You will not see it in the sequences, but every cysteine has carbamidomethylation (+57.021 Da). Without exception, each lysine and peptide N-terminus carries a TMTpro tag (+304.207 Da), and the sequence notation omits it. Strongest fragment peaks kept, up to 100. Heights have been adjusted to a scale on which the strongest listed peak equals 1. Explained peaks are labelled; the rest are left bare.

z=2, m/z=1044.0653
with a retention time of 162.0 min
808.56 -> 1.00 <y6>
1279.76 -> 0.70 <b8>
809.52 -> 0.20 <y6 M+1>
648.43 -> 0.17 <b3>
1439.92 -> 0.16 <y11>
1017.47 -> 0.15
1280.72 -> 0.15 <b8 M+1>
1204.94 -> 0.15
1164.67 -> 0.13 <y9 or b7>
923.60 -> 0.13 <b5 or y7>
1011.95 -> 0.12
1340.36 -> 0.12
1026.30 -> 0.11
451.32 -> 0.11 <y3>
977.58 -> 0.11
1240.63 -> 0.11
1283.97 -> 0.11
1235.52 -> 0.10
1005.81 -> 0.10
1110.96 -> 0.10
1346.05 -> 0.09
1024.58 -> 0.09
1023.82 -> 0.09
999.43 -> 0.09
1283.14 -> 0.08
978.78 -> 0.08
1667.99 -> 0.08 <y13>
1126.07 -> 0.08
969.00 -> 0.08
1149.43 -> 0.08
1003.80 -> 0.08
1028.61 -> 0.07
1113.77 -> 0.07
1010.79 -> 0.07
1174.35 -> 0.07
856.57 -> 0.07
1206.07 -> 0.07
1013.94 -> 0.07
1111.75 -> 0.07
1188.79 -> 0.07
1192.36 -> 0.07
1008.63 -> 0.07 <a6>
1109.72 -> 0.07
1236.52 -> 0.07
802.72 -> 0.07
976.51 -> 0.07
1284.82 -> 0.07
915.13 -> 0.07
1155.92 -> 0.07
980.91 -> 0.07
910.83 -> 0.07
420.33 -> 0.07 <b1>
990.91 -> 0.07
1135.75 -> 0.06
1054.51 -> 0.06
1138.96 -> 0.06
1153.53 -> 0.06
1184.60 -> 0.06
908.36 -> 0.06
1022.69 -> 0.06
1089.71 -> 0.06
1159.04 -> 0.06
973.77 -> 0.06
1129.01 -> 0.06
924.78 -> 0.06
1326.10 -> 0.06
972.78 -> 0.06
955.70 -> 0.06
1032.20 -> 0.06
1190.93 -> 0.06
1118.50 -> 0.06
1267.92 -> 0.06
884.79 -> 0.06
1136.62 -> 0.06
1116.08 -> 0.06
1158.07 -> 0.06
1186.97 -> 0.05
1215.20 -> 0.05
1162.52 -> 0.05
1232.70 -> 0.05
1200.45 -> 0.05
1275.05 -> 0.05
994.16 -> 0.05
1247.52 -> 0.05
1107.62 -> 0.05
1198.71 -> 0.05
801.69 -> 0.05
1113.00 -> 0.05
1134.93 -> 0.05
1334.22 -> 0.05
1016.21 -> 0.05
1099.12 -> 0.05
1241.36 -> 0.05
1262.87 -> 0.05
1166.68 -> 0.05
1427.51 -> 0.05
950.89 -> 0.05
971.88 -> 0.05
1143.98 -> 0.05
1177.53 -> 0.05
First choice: DLDFQLQDPFLLYR 90%
Modifications: only the fixed ones
Elemental formula: C92[13C]7H148N20[15N]2O27
Calculated monoisotopic mass: 2086.1060 Da
Mass error: +4.8 ppm
Share of listed intensity explained: 33%
Backbone bonds with an ion: 4 of 13
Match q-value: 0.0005
Precursor neutral mass: 2086.116 Da
Stretches of unproven order: L2-D3, F4-D8, P9-L11, L12-R14

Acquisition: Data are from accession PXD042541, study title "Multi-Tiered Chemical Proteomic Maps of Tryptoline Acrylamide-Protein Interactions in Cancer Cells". Sampled organism(s): Homo sapiens. The study maps protein targets of stereochemically defined, alkyne-tagged tryptoline acrylamide electrophiles (stereoprobes) in human cancer cells. It combines protein-directed and cysteine-directed activity-based protein profiling of compound-treated cells. Each run appears to combine several compound treatments in one multiplexed sample. Experimental condition: strain: Ramos; material: cells. The protease used was trypsin. Fragmentation was carried out by CID. Fragment tolerance: 0.5 m/z.